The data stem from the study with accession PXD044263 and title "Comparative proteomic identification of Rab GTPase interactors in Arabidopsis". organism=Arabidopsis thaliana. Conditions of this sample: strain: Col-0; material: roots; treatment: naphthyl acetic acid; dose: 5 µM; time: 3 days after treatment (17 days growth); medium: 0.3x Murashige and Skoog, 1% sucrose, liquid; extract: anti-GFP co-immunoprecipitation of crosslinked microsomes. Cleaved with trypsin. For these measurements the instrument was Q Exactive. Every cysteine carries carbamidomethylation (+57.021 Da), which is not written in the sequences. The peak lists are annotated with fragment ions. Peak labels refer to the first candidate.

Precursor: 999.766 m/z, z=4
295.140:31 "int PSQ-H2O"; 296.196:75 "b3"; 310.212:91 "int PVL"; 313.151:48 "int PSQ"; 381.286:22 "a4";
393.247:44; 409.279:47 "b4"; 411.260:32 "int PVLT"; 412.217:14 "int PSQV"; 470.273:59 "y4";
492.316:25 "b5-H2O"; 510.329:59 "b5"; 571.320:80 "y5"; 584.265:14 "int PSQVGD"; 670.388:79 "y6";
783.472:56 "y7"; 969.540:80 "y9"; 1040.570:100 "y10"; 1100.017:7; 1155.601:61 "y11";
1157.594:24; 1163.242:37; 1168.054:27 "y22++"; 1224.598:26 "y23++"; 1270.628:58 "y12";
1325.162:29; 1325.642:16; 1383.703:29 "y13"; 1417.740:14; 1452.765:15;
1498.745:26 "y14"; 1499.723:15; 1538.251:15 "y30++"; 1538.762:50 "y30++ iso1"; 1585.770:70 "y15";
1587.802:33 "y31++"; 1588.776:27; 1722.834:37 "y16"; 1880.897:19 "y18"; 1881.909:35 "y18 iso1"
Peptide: VPVLTPSQVGDAALSILHSMVSAHSDLDDAGEIVTPTPR
Confidence in the match: 99%
PTMs: none | Calculated monoisotopic mass: 3995.0310 Da | Explained intensity: 86% | Observed mass: 3995.035 Da | Order not fixed by the main ion series: V1-V3, P6-Q8, G10-I16, H18-V21, S22-A23, G31-E32, P36-R39